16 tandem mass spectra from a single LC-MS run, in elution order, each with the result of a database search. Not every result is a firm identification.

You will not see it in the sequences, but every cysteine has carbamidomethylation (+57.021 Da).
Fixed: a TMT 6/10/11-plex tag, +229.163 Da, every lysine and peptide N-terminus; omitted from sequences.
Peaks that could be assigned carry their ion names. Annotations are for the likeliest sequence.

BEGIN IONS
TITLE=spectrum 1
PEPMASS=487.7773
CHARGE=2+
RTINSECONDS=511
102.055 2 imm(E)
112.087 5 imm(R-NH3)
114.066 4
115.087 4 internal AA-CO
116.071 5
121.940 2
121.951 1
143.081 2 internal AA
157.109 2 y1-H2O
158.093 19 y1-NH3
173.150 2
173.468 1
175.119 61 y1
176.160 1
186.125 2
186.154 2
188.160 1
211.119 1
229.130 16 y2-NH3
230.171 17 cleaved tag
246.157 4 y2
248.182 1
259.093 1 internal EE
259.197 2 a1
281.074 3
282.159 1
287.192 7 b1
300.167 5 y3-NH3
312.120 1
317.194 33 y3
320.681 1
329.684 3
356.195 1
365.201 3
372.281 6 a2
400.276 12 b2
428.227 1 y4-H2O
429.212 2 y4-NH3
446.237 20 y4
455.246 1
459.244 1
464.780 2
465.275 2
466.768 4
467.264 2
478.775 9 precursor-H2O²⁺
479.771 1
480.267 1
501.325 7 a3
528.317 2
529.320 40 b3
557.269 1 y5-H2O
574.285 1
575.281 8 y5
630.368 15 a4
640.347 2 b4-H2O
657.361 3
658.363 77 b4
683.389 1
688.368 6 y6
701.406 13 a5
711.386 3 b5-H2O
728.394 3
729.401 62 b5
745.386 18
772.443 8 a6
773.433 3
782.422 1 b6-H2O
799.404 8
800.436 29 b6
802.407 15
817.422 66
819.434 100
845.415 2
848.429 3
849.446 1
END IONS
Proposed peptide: GLEEAAR
How sure: 95%

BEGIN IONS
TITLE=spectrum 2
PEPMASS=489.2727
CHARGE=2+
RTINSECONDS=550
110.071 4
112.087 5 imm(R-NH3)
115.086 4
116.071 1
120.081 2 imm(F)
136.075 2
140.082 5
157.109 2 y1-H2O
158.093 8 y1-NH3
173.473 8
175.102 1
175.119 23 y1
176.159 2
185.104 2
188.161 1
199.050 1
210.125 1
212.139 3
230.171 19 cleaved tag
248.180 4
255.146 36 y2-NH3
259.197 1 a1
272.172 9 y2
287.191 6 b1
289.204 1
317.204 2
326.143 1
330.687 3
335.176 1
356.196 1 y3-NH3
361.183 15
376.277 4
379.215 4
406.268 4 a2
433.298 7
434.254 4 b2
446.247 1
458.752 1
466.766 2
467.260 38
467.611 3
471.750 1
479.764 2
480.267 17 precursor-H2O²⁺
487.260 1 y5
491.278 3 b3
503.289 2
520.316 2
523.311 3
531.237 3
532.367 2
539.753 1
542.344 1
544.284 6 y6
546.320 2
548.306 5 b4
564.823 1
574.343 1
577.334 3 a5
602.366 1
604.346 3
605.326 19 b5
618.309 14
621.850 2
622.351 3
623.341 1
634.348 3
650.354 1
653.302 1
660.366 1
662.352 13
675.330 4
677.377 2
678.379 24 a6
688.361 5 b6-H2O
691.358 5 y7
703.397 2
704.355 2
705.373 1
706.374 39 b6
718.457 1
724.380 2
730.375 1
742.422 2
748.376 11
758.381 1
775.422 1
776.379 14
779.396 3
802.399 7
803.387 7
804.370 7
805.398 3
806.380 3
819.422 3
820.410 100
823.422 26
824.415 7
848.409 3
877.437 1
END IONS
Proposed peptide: GFGGGTPR
How sure: 90%

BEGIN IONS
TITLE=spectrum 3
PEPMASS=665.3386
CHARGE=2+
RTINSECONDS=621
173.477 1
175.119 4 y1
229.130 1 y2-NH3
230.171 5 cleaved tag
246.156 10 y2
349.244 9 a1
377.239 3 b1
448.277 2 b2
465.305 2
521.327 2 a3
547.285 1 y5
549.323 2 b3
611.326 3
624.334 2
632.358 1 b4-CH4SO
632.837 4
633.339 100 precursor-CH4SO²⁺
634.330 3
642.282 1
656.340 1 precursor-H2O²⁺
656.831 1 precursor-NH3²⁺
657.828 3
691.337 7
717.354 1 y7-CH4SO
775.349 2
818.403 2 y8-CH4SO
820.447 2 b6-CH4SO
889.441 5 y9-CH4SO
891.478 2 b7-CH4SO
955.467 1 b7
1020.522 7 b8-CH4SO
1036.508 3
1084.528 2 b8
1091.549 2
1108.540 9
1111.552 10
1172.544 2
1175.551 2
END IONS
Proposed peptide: FATM[Oxidation]STAEAR
How sure: 95%

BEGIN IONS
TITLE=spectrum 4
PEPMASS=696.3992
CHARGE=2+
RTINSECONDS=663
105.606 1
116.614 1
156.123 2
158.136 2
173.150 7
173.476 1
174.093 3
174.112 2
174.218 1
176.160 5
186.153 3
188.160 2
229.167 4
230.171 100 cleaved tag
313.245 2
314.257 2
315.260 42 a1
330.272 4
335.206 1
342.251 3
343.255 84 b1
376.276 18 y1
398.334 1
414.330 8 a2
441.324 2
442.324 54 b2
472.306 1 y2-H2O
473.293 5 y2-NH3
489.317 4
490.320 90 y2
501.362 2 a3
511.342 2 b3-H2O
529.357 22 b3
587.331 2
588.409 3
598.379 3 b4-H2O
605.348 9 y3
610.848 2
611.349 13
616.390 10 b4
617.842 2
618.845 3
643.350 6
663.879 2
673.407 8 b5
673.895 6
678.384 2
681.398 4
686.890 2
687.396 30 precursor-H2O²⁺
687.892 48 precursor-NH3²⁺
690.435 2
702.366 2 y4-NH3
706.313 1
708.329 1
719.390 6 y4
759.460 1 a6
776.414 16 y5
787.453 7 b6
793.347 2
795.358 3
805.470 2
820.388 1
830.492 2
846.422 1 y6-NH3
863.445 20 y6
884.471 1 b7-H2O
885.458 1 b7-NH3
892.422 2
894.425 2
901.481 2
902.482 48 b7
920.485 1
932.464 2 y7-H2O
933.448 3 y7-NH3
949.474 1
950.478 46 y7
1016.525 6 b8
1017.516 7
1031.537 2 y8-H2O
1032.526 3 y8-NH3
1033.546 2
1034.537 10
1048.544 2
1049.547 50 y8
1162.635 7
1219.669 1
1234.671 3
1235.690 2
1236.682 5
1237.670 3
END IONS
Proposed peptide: IVSSGNDNK
How sure: 99%

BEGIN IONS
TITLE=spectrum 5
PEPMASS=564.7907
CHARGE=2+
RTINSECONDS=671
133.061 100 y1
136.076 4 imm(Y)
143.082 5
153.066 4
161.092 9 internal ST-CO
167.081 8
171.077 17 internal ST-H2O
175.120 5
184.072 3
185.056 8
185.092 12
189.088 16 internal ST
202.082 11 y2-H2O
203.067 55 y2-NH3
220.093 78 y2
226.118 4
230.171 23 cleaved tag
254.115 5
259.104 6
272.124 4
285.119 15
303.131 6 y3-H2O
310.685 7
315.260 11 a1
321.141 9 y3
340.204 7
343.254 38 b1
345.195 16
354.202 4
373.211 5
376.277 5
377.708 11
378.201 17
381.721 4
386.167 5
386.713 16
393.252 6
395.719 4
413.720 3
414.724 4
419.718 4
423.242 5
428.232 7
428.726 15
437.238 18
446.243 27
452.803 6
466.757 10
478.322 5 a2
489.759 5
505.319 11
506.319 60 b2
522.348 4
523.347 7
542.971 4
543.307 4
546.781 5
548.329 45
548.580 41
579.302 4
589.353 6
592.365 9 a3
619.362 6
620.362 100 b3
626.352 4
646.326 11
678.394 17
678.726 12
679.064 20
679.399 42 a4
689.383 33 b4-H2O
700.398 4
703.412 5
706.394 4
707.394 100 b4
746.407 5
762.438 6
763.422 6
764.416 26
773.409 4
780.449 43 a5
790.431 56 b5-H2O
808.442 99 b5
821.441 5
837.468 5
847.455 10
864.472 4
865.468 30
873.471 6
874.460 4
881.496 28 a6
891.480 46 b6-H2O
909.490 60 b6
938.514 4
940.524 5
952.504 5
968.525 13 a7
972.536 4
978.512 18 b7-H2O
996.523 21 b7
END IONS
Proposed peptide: LYNSTTSN
How sure: 95%

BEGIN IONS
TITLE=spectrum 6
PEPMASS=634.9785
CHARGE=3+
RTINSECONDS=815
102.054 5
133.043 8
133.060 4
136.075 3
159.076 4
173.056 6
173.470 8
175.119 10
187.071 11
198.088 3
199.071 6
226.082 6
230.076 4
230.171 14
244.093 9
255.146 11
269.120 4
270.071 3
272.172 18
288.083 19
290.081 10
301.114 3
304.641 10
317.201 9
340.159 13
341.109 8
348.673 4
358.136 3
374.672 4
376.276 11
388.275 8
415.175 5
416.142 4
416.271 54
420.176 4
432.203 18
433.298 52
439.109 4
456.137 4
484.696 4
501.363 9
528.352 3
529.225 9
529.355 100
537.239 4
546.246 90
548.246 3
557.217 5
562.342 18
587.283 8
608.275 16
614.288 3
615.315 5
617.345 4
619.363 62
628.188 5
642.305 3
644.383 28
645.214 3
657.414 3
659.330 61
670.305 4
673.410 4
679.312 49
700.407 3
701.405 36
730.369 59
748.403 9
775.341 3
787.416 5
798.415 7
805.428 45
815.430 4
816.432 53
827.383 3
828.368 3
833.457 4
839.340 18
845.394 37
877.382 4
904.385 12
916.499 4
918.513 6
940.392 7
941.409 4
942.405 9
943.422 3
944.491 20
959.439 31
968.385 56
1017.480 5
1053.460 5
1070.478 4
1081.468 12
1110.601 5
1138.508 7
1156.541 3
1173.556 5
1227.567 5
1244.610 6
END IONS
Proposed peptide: not identified

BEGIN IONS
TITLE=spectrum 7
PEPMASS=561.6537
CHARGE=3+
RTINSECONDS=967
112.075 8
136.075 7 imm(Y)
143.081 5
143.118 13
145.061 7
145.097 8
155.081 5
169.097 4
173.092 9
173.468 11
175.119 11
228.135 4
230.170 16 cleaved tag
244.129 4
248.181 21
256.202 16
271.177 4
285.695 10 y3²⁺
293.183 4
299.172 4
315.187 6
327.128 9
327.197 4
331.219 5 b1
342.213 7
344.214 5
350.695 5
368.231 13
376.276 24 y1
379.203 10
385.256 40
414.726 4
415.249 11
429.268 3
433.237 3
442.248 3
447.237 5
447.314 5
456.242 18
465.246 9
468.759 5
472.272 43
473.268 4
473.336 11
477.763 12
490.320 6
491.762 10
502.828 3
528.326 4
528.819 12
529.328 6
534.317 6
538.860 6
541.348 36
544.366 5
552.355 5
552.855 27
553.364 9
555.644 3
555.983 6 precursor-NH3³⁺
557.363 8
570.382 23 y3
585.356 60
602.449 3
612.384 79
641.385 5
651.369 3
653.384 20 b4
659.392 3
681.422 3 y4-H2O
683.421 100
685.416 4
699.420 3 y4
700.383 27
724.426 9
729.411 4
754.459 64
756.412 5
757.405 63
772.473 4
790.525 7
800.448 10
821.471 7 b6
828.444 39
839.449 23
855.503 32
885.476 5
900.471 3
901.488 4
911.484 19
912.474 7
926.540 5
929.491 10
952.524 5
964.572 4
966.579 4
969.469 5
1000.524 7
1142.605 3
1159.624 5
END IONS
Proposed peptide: TPPQPAYEPPK
How sure: 70%

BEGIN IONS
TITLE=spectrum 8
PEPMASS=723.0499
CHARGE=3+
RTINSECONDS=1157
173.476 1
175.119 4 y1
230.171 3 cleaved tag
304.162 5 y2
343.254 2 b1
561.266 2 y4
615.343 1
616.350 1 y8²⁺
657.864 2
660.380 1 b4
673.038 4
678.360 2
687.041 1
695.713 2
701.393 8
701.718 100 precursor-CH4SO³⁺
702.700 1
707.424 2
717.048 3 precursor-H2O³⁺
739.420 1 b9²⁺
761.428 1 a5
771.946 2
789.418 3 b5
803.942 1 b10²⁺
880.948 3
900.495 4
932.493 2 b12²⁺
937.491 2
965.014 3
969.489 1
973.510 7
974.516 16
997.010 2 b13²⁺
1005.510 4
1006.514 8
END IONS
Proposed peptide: LTSEEM[Oxidation]ALKEQEER
How sure: 90%

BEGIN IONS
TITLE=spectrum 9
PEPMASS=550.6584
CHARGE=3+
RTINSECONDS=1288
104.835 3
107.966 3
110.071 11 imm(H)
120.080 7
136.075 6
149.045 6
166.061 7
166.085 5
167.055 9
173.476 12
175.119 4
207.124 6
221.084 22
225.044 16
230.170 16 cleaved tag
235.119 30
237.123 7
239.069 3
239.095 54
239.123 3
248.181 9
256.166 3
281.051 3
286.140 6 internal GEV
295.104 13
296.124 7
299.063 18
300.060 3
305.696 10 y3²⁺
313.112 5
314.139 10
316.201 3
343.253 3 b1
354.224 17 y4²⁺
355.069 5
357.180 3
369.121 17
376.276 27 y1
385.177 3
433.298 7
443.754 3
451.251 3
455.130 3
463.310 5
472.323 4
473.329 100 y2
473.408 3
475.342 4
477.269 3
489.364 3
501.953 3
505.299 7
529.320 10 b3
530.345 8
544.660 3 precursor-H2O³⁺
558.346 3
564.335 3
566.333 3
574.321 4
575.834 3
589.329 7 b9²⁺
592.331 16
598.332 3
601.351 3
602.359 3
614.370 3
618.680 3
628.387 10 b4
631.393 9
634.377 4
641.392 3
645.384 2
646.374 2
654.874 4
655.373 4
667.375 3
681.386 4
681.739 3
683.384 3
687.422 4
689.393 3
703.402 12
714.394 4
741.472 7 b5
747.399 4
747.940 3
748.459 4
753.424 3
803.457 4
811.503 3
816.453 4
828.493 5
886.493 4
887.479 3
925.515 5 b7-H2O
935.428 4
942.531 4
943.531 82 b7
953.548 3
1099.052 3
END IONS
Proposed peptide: LGEVLSDPHPK
How sure: 95%

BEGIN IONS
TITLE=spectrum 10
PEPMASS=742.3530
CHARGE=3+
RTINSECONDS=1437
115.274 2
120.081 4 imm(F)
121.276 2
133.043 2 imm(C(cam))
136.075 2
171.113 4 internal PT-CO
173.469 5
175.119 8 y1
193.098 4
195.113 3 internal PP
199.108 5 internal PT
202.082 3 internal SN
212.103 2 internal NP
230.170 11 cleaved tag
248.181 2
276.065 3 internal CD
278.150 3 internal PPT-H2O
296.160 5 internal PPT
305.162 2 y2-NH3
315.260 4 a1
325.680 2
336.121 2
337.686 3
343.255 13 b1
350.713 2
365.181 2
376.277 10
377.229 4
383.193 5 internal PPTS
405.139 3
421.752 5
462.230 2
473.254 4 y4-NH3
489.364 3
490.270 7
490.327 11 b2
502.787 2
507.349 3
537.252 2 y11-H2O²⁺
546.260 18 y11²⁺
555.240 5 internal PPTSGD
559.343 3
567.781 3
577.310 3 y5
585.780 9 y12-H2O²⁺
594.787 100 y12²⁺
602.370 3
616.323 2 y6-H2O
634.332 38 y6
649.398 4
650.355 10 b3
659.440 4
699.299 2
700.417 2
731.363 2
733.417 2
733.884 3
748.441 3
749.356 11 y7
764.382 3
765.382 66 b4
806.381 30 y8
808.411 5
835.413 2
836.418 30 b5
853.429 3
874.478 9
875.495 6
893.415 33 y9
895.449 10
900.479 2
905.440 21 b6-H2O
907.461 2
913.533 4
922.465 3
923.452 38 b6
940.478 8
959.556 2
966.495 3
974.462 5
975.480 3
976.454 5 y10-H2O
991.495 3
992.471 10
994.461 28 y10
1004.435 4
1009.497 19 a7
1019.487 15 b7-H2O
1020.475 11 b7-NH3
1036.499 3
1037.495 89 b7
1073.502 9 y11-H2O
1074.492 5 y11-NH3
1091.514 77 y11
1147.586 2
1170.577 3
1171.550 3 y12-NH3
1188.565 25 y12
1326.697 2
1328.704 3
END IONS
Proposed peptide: LFCDASNPPTSGDGSPAFR
How sure: 99%

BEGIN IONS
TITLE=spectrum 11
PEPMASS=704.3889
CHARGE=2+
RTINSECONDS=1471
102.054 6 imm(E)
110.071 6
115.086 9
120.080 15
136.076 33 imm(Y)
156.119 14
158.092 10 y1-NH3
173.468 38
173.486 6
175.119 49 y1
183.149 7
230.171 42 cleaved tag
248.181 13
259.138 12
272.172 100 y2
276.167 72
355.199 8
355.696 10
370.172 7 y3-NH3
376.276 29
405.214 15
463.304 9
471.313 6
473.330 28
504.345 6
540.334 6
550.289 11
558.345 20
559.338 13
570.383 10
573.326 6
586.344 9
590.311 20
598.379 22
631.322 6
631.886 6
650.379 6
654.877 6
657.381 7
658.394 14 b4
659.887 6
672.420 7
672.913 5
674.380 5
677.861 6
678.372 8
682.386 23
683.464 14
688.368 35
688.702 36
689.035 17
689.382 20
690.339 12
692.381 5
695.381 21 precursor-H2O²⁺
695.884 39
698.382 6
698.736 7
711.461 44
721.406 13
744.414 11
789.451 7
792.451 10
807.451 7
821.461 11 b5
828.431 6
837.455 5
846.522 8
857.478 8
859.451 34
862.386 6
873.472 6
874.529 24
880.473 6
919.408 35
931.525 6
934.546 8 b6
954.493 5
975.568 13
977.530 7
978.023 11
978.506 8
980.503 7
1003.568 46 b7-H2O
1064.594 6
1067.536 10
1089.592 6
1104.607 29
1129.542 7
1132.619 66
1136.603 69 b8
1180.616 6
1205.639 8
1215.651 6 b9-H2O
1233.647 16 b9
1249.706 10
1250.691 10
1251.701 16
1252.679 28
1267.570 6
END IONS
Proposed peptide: SLEVYLSDPR
How sure: 90%

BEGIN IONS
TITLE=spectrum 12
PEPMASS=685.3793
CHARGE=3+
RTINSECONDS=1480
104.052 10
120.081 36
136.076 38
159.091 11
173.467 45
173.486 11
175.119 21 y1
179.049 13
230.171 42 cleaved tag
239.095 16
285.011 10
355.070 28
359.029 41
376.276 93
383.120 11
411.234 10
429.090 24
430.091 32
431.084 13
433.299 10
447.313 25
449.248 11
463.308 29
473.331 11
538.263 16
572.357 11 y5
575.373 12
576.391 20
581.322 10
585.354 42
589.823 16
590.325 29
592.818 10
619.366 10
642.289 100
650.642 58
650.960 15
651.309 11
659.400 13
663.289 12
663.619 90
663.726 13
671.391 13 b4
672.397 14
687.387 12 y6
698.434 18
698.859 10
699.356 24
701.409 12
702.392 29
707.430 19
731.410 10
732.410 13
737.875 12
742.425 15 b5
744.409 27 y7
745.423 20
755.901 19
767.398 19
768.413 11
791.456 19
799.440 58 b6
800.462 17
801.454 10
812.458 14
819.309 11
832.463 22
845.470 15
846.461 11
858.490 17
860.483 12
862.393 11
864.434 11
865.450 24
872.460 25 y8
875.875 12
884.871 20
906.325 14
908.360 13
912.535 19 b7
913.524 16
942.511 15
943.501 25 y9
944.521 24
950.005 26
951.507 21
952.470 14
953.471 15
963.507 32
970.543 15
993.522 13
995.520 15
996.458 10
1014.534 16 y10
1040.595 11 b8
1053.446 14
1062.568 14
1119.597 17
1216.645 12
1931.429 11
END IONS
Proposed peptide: QALEAGLQAAQGDVVQAR
How sure: 90%

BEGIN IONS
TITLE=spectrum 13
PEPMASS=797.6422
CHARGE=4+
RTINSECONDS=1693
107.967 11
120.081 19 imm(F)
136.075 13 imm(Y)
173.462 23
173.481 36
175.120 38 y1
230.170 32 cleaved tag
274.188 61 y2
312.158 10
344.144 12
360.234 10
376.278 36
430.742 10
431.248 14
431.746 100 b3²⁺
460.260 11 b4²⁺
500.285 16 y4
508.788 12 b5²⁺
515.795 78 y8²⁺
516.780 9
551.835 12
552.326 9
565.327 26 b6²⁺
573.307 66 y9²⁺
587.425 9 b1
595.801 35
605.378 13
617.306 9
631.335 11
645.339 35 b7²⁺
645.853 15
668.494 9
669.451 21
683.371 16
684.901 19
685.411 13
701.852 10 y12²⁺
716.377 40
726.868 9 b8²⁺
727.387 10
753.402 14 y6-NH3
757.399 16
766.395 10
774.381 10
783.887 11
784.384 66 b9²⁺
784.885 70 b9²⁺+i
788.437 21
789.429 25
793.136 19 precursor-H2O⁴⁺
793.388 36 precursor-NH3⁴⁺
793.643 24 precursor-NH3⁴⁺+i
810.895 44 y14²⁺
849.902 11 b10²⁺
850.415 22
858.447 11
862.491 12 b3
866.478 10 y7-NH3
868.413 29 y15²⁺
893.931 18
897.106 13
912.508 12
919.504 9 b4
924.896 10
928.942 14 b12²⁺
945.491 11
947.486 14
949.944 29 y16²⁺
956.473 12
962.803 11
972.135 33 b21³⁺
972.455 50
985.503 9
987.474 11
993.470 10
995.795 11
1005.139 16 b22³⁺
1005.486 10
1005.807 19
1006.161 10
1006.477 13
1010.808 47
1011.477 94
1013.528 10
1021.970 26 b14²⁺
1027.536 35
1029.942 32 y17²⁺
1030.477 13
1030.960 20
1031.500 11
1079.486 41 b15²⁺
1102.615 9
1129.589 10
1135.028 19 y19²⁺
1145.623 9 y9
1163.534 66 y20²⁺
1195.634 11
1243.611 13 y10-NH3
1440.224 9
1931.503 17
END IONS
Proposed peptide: KCDGPLCYDMSAADDFLNRPEVR
How sure: 99%

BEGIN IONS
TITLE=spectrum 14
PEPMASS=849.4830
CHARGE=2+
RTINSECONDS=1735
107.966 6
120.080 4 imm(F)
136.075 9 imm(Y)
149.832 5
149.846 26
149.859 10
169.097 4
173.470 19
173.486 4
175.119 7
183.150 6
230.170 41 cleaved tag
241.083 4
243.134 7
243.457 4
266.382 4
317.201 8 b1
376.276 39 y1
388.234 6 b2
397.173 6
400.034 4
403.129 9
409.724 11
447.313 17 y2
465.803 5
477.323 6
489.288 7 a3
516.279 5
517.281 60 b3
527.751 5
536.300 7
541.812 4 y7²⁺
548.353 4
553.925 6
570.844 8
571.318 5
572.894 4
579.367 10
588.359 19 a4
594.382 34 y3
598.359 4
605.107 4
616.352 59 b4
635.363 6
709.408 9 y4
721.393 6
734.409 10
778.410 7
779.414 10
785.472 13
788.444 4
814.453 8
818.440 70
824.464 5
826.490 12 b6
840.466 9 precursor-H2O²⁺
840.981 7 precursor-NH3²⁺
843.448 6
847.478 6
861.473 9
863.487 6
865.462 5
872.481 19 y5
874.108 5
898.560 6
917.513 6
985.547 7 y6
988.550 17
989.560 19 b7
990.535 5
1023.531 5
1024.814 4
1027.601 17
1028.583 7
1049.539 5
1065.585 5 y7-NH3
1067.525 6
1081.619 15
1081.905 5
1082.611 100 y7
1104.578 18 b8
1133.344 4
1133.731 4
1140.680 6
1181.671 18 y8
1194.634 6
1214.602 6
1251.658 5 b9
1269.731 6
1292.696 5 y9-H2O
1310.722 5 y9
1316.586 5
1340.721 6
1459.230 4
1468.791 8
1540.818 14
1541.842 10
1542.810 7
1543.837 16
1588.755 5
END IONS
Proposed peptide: SAEVPIYDFAK
How sure: 99%

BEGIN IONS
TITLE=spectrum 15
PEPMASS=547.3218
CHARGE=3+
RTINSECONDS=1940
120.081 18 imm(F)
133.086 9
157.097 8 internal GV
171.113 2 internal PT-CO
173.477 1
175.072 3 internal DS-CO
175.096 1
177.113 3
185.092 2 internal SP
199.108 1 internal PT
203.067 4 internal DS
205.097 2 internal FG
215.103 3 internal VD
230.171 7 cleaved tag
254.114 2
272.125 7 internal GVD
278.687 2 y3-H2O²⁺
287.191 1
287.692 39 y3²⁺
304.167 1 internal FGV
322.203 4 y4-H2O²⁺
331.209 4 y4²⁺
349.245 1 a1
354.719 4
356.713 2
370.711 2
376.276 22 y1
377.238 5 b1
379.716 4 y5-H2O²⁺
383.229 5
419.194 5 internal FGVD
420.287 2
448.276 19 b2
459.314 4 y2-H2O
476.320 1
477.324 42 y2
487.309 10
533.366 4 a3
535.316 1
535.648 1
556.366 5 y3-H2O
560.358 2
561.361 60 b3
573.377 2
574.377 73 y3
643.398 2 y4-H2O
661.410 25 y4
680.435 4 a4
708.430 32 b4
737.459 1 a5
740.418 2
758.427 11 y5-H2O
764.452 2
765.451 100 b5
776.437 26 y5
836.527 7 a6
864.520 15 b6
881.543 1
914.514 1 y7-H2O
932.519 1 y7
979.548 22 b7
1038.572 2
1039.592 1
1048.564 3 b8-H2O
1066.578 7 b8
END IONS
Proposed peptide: FALFGVDSPTK
How sure: 99%

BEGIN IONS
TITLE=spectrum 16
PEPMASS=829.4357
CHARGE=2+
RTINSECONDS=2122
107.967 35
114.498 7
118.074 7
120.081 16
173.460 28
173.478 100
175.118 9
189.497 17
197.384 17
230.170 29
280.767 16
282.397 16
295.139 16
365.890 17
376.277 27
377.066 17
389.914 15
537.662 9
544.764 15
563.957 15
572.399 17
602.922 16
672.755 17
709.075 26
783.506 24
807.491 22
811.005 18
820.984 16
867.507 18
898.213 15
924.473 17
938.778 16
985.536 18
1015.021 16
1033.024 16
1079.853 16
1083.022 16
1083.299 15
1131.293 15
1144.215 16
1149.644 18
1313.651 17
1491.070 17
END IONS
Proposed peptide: unidentified

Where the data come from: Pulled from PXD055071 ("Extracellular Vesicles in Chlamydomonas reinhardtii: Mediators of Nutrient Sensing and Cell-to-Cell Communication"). Derived from Chlamydomonas reinhardtii. Sample details: material: extracellular vesicles from culture medium. The protease here was trypsin. Acquisition details: instrument Orbitrap Fusion, fragmentation HCD.